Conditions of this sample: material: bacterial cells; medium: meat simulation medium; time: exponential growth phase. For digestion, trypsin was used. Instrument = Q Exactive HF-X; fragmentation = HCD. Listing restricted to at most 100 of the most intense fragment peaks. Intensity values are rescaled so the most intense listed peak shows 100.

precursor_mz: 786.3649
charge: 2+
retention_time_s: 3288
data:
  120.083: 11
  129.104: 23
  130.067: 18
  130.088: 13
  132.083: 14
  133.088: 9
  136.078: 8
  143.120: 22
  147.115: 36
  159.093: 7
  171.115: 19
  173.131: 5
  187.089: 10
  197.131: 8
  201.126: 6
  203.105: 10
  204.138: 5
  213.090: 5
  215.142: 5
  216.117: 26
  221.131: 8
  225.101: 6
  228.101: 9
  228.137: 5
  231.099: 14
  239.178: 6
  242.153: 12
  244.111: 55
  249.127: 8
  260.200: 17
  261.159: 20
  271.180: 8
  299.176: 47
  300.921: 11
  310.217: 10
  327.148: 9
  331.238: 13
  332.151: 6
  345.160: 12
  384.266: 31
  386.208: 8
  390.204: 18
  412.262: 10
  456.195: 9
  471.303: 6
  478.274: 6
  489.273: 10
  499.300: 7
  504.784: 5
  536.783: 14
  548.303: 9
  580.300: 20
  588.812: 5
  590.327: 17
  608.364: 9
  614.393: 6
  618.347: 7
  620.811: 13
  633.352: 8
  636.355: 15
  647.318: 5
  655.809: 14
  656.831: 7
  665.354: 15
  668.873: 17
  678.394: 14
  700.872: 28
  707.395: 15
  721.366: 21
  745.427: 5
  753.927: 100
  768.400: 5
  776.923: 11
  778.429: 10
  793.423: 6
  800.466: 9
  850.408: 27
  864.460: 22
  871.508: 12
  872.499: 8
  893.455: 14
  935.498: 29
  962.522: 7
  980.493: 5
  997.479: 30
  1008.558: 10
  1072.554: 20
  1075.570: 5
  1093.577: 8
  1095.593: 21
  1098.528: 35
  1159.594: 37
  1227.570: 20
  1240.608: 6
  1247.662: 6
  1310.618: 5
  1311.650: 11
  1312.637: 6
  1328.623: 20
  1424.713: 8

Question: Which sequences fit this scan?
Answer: GWTETFEMTVEGGK, confident

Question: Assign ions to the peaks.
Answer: 120.08: Imm-F, 129.10: y1-18, 130.09: y1-17, 147.12: y1, 159.09: Imm-W, 204.14: y2, 216.12: a2, 244.11: b2, 261.16: y3, 327.15: b3-18, 332.15: internal-TET, 345.16: b3, 390.20: y4, 456.20: b4-18, 489.27: y5, 590.33: y6, 655.81: y12-18^2, 721.37: y7, 850.41: y8, 997.48: y9, 1098.53: y10, 1227.57: y11, 1310.62: y12-18, 1328.62: y12

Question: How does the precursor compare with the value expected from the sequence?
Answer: The calculated m/z comes out at 786.3560, for an error of +11.4 ppm.

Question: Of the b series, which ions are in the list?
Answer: b2 and b3.

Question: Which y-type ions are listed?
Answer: y1, y2, y3, y4, y5, y6, y7, y8, y9, y10, y11 and y12.

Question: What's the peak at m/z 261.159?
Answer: The peak at m/z 261.159 comes from y3, that is, the last 3 residues (GGK), charge 1+.